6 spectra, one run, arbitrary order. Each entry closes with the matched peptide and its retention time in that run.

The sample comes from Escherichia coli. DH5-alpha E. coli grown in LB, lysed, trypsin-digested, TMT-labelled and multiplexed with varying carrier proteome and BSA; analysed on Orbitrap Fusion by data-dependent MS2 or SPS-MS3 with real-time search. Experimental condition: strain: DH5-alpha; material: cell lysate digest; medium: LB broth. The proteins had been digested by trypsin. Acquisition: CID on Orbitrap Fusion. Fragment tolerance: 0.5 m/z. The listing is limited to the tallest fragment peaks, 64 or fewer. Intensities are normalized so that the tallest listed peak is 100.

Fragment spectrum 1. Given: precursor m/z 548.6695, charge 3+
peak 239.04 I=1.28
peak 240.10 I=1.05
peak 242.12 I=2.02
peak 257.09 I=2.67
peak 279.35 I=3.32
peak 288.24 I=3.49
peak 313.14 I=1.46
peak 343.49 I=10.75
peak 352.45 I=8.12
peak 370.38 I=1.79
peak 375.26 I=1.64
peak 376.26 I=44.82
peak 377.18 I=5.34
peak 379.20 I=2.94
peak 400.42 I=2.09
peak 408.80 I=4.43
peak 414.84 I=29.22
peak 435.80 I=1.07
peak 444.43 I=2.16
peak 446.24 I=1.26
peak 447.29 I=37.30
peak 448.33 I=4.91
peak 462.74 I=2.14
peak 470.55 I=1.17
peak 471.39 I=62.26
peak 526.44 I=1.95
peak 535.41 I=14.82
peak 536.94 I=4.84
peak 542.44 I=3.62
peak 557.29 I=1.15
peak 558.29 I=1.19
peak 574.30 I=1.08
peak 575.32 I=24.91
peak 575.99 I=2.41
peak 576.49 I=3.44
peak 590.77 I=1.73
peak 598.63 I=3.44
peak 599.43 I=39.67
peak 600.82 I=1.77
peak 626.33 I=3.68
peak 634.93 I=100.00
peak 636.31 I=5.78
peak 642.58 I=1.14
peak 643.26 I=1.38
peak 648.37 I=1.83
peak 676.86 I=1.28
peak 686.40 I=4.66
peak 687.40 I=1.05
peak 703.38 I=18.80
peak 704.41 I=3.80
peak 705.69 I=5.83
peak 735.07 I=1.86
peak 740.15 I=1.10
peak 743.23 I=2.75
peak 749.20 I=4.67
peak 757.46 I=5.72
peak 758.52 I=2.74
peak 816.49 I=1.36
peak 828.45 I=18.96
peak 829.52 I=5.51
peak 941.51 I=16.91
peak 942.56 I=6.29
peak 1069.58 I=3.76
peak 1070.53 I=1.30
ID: [TMT6plex]-ALTGGQALQQAK[TMT6plex]
P(correct): 0.99
Close rivals: -
Fragment ions: y_3++ 288.24 | y_4++ 352.45 | y_1+ 376.26 | y_1+ iso1 377.18 | b_6++ 379.20 | y_5++ 408.80 | b_7++ 414.84 | y_6++ 444.43 | y_2+ 447.29 | y_2+ iso1 448.33 | b_8++ 471.39 | b_9++ 535.41 | y_8++ 536.94 | y_3+ 575.32 | b_10++ 599.43 | b_11++ 634.93 | y_4-NH3+ 686.40 | y_4-NH3+ iso1 687.40 | y_4+ 703.38 | y_4+ iso1 704.41 | b_6+ 757.46 | b_6+ iso1 758.52 | b_7+ 828.45 | b_7+ iso1 829.52 | b_8+ 941.51 | b_8+ iso1 942.56 | b_9+ 1069.58 | b_9+ iso1 1070.53
Eluted at 16.9 min

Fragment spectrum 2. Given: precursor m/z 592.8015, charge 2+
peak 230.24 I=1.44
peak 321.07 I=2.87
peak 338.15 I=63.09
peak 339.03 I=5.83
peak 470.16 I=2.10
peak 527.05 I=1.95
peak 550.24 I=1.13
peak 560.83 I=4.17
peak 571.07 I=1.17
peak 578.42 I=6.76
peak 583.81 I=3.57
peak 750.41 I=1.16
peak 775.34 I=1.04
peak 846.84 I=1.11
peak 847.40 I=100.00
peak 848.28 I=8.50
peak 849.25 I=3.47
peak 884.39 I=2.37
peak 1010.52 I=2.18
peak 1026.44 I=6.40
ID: [TMT6plex]-AGGYPGDYR
P(correct): 0.98
Close rivals: -
Fragment ions: y_2-NH3+ 321.07 | y_2+ 338.15 | b_4+ 578.42 | parent-H2O++ 583.81 | b_7+ 847.40 | b_7+ iso1 848.28 | y_8+ 884.39 | b_8+ 1010.52
Eluted at 12.1 min

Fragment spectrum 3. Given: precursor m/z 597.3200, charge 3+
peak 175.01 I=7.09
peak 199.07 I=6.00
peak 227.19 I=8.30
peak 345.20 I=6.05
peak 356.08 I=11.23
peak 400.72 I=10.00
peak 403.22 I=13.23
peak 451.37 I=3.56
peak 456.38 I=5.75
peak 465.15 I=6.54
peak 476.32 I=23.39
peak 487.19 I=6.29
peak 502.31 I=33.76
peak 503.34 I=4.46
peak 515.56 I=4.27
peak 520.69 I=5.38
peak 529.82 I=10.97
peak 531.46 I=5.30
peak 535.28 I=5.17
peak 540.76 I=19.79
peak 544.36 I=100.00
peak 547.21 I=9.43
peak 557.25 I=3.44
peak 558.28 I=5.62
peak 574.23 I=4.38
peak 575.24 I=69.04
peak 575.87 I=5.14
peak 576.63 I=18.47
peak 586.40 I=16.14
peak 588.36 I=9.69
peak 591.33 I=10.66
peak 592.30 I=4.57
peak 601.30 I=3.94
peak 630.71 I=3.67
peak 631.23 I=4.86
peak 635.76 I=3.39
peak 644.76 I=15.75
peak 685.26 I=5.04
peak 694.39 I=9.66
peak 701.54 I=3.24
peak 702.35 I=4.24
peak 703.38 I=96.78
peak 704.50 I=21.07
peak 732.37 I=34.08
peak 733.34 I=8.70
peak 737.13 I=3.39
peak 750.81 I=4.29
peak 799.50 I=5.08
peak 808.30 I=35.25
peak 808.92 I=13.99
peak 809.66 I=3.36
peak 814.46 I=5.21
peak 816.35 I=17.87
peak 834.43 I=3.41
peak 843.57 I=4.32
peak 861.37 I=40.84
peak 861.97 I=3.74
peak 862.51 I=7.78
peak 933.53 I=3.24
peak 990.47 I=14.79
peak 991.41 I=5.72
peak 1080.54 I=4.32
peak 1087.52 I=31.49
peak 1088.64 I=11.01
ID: DMVK[TMT6plex]PEEMVVLDR
P(correct): 0.99
Close rivals: -
Fragment ions: y_1+ 175.01 | b_5++ 400.72 | y_3+ 403.22 | b_6++ 465.15 | y_4+ 502.31 | y_4+ iso1 503.34 | b_7++ 529.82 | y_9-H2O++ 535.28 | y_9++ 544.36 | b_8-H2O++ 586.40 | parent-H2O+++ 591.33 | y_5+ 601.30 | b_9++ 644.76 | b_10++ 694.39 | b_4+ 703.38 | b_4+ iso1 704.50 | y_6+ 732.37 | y_6+ iso1 733.34 | b_11++ 750.81 | b_12++ 808.30 | y_7+ 861.37 | y_8+ 990.47 | y_8+ iso1 991.41 | y_9+ 1087.52 | y_9+ iso1 1088.64
Eluted at 30.1 min

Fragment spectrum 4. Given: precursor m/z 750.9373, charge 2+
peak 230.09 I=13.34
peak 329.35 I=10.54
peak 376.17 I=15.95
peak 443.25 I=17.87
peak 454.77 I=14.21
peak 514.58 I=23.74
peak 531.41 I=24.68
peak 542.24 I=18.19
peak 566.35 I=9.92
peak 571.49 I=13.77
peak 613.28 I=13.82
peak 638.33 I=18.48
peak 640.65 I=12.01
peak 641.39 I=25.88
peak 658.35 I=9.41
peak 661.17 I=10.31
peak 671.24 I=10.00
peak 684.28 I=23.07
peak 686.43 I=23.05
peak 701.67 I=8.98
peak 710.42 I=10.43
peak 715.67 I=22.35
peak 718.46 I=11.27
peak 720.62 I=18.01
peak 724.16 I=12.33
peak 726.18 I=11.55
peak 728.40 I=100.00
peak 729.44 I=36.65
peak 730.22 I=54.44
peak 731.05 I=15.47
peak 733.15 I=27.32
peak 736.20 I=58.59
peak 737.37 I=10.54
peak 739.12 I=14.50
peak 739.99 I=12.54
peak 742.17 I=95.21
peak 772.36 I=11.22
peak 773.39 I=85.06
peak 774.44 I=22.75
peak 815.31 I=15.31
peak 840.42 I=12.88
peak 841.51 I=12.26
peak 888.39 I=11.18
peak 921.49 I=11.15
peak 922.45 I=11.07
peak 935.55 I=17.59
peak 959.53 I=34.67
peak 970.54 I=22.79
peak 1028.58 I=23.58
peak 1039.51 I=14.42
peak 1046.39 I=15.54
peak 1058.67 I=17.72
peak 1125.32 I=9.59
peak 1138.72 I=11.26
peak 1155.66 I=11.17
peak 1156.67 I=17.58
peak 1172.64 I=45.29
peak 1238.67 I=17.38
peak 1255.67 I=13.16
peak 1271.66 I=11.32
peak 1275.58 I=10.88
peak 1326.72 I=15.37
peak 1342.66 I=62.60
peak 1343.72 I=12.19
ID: [TMT6plex]-VNVADIESVVAR
P(correct): 0.99
Close rivals: -
Fragment ions: b_1+ 329.35 | b_2+ 443.25 | y_5+ 531.41 | b_3+ 542.24 | b_4+ 613.28 | b_5-H2O+ 710.42 | b_5+ 728.40 | b_5+ iso1 729.44 | parent-H2O++ 742.17 | y_7+ 773.39 | y_7+ iso1 774.44 | y_8+ 888.39 | y_9+ 959.53 | b_7+ 970.54 | b_8-H2O+ 1039.51 | y_10+ 1058.67 | b_9-H2O+ 1138.72 | b_9+ 1156.67 | y_11+ 1172.64 | b_10-NH3+ 1238.67 | b_10+ 1255.67 | b_11+ 1326.72
Eluted at 68.9 min

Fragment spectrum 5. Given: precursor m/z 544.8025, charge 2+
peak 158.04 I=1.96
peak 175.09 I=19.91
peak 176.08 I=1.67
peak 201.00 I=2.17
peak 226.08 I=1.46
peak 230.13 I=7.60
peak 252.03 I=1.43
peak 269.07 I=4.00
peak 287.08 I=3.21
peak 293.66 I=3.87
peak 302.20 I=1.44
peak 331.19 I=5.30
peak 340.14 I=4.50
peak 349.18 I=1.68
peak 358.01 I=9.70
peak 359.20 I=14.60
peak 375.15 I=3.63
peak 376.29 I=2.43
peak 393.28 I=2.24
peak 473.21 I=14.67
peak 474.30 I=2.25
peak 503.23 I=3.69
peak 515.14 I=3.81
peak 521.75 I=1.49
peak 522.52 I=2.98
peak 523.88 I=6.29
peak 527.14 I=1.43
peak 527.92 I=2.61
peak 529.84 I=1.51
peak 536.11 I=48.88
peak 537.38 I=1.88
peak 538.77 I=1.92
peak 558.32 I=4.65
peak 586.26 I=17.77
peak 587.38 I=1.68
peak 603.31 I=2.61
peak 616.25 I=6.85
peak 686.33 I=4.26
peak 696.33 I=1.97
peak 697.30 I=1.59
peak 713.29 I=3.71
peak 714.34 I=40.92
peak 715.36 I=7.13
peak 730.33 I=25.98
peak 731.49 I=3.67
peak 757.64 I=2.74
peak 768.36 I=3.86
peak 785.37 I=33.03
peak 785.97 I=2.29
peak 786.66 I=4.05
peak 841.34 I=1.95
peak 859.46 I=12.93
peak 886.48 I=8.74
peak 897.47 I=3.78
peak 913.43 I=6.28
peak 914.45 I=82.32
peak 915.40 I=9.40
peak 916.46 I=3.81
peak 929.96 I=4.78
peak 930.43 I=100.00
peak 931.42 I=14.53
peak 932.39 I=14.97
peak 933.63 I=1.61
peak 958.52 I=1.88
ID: [TMT6plex]-ENLQAER
P(correct): 0.99
Close rivals: -
Fragment ions: y_1+ 175.09 | y_2-NH3+ 287.08 | a_1+ 331.19 | b_1+ 359.20 | y_3+ 375.15 | b_2+ 473.21 | b_2+ iso1 474.30 | y_4+ 503.23 | parent-H2O++ 536.11 | a_3+ 558.32 | b_3+ 586.26 | b_3+ iso1 587.38 | y_5+ 616.25 | a_4+ 686.33 | b_4-H2O+ 696.33 | y_6-NH3+ 713.29 | b_4+ 714.34 | b_4+ iso1 715.36 | y_6+ 730.33 | y_6+ iso1 731.49 | b_5-NH3+ 768.36 | b_5+ 785.37 | a_6+ 886.48 | b_6-NH3+ 897.47 | b_6+ 914.45 | b_6+ iso1 915.40
Eluted at 9.1 min

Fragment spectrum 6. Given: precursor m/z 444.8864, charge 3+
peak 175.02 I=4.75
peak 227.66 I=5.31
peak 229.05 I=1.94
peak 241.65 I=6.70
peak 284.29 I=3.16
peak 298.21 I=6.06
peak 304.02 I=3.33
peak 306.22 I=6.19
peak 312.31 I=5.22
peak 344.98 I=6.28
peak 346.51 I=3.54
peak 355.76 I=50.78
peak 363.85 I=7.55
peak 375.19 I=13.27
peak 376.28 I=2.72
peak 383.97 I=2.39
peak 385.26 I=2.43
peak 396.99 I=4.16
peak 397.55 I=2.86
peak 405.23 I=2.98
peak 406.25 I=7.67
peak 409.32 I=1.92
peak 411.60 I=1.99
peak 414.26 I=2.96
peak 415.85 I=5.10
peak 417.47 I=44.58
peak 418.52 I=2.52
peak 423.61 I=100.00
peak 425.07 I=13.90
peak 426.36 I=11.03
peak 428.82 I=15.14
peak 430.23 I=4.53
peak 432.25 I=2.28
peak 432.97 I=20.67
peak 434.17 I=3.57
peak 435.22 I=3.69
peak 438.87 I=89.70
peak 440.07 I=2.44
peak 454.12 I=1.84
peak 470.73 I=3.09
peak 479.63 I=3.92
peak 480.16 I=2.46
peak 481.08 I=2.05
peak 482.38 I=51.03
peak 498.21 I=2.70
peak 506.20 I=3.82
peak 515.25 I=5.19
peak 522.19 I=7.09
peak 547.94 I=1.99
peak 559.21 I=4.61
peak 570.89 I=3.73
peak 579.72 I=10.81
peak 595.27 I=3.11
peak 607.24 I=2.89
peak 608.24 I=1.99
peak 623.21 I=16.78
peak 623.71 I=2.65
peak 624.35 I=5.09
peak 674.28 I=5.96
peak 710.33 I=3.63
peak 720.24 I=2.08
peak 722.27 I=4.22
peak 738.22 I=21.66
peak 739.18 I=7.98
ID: [TMT6plex]-DHLDTM[Oxidation]AER
P(correct): 0.99
Close rivals: -
Fragment ions: y_1+ 175.02 | y_2+ 304.02 | b_4++ 355.76 | y_3+ 375.19 | y_3+ iso1 376.28 | y_7++ 426.36 | parent-H2O+++ 438.87 | b_6++ 479.63 | b_2+ 482.38 | b_7++ 515.25 | y_4+ 522.19 | b_8++ 579.72 | b_3+ 595.27 | y_5+ 623.21 | b_4+ 710.33 | y_6+ 738.22 | y_6+ iso1 739.18
Eluted at 11.5 min